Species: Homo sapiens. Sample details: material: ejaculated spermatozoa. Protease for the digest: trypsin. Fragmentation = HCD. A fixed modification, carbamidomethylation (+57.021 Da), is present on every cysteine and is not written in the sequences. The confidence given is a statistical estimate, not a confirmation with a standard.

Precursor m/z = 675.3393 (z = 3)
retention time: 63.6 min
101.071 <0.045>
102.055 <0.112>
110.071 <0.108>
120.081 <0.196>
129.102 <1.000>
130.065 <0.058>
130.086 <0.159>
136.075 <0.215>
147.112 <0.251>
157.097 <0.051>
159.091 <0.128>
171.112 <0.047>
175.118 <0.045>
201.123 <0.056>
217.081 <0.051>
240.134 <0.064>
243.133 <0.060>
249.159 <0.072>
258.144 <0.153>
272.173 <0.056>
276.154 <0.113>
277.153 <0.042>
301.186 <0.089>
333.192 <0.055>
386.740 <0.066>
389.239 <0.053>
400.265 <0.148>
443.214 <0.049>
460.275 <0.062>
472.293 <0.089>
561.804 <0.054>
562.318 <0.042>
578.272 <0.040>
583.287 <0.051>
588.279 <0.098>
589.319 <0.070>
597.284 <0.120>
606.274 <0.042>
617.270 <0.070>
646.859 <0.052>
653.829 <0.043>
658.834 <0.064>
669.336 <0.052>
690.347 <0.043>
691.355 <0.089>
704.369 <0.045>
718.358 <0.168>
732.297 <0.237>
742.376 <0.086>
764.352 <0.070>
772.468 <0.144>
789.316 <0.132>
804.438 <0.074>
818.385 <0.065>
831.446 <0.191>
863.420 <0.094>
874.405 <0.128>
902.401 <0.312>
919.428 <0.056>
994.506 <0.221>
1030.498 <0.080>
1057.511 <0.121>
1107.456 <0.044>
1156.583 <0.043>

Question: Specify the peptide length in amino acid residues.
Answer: Residue count: 17.

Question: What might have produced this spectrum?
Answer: AMREEN(deam)GLKYIEEAIEK
Certainty: confident, 99%

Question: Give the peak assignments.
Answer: [(129.10, "y1-H2O"), (902.40, "b8"), (147.11, "y1"), (732.30, "b6"), (994.51, "y8"), (136.08, "Imm-Y"), (831.45, "y7"), (718.36, "y6"), (130.09, "y1-NH3"), (258.14, "y2-H2O"), (789.32, "b7"), (874.41, "a8"), (597.28, "b10++"), (276.15, "y2"), (102.06, "Imm-E"), (588.28, "b10-H2O++"), (1030.50, "b9"), (249.16, "int YI-CO"), (589.32, "y5"), (617.27, "b5"), (818.39, "b14++"), (460.28, "y4"), (243.13, "int IE"), (561.80, "y9++"), (389.24, "y3"), (669.34, "prec-H2O+++"), (646.86, "y11++"), (443.21, "int IEEA"), (171.11, "int GL"), (704.37, "y12++"), (653.83, "b11++"), (277.15, "int YI")]

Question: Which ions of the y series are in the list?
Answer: y1, y2, y3, y4, y5, y6, y7, y8, y9, y11 and y12.

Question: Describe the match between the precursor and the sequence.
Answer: That is an error of +1.4 ppm, since the calculated m/z is 675.3383.

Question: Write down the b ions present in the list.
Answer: b5, b6, b7, b8, b9, b10, b11 and b14.